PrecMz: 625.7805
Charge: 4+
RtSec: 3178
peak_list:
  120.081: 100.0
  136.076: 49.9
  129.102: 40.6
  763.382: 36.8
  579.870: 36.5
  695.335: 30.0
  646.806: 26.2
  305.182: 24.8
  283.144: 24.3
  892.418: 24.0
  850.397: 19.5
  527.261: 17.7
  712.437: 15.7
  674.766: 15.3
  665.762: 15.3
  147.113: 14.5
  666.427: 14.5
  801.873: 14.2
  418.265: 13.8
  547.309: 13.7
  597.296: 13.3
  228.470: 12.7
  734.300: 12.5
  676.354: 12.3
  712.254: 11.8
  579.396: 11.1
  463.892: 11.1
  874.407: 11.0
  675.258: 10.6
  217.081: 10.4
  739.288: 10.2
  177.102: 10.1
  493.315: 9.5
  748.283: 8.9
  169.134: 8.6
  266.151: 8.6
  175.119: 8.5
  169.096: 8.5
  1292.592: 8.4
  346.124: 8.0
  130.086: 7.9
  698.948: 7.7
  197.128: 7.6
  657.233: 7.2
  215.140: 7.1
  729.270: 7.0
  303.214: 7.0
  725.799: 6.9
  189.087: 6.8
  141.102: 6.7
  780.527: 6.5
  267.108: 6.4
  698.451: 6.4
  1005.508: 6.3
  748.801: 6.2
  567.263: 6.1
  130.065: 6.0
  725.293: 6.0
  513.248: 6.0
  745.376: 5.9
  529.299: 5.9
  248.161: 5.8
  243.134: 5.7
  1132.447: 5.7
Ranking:
1. DSEHNEKYEDTFLESEEIGTK [confident]
Mods: none
Elemental formula: C106H158N26O44
Bonds covered: 12 of 20
Source protein: Methyl-CpG-binding domain protein 4 (MBD4, O95243)
Taxon: Homo sapiens
Peaks accounted for:
m/z 147.113: y1
m/z 248.161: y2
m/z 305.182: y3
m/z 418.265: y4
m/z 547.309: y5
m/z 676.354: y6
m/z 763.382: y7
m/z 892.418: y8
m/z 1005.508: y9
m/z 712.254: b6
m/z 1132.447: b9
m/z 674.766: b11(2+)
m/z 129.102: y1-H2O
m/z 130.086: y1-NH3
m/z 529.299: y5-H2O
m/z 745.376: y7-H2O
m/z 874.407: y8-H2O
m/z 665.762: b11-H2O(2+)
m/z 189.087: int. SE-CO
m/z 215.140: int. LE-CO
m/z 217.081: int. SE
m/z 243.134: int. LE
m/z 267.108: int. EH
m/z 346.124: int. EDT
m/z 120.081: imm F
m/z 136.076: imm Y

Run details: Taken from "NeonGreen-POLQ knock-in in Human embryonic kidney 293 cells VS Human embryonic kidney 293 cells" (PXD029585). This sample is of Homo sapiens origin. Nuclear extracts (5 mg) immunoprecipitated with mNeonGreen-Trap magnetic agarose beads, on-bead trypsin/LysC digestion, C18 StageTip desalting; label-free nanoLC-MS/MS on Orbitrap Exploris 480. The sample was digested using trypsin. Instrument used: Orbitrap Exploris 480. Fragmentation used: HCD.